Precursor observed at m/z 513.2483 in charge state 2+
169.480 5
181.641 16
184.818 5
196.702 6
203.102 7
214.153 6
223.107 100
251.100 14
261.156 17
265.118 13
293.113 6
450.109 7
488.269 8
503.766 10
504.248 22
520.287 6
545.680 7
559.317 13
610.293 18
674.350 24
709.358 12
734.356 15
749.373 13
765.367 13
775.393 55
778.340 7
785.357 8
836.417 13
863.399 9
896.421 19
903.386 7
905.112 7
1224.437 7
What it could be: {"SYTDANINK": "near certain"}
Intensity explained: 52%; Organism: Saccharomyces cerevisiae; Termini: one end was not made by the enzyme; Order taken from the database: S1-Y2, A5-I7, N8-K9
Explained peaks:
a2+ 223.107
b2+ 251.100
y2+ 261.156
int(YT) 265.118
precursor-H2O++ 504.248
y5+ 559.317
y6+ 674.350
y7+ 775.393

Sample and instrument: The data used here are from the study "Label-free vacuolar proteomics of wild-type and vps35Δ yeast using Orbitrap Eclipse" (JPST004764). The sample is from Saccharomyces cerevisiae. Sample conditions: strain: BY4741; material: isolated vacuoles; genotype: wild type; time: stationary phase. Digestion enzyme: trypsin. Fragmentation by HCD; spectra measured on Orbitrap Eclipse.